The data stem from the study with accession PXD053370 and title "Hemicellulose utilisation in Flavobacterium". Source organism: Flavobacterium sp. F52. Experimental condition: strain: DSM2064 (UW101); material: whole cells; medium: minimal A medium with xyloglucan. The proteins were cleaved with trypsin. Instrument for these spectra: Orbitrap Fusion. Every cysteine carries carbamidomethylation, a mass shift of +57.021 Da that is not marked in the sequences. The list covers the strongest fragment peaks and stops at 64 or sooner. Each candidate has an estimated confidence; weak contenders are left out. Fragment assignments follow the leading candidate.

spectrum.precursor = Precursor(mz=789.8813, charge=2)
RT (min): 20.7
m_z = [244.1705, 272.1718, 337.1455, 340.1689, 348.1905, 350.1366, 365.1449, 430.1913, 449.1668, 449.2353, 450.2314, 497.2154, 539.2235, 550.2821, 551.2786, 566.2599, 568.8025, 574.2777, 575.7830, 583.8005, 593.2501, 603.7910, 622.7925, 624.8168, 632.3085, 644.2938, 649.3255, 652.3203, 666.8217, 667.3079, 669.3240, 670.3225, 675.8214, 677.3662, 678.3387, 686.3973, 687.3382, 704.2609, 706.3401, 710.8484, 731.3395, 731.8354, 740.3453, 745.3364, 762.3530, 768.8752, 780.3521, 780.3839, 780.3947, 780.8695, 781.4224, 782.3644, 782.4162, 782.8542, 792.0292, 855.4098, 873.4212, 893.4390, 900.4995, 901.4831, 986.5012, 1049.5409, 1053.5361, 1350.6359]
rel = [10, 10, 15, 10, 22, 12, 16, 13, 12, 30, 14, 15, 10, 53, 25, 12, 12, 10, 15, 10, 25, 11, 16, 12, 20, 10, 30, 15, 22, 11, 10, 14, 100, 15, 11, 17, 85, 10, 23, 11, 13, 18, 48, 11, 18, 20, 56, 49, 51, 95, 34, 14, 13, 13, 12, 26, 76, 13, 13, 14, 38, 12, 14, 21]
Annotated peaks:
348.1905 → y4
365.1449 → SGGY internal
430.1913 → b5
449.2353 → y5
550.2821 → y6
593.2501 → b6
603.7910 → y11(2+)
632.3085 → y12(2+)
666.8217 → y13-H2O(2+)
667.3079 → y13-NH3(2+)
669.3240 → y7-H2O
670.3225 → y7-NH3
675.8214 → y13(2+)
678.3387 → a7
687.3382 → y7
706.3401 → b7
731.3395 → y14-H2O(2+)
731.8354 → y14-NH3(2+)
740.3453 → y14(2+)
780.8695 → parent-H2O(2+)
855.4098 → y8-H2O
873.4212 → y8
986.5012 → y9
1350.6359 → y13
Leading candidate: VESGGYIWHTTGSGK - very high
Mods: none
Molecular formula: C70H103N19O23
Theoretical neutral mass: 1577.7474 Da
Error: +0.4 ppm
Matched intensity: 54%
Cleavages seen: 11 of 14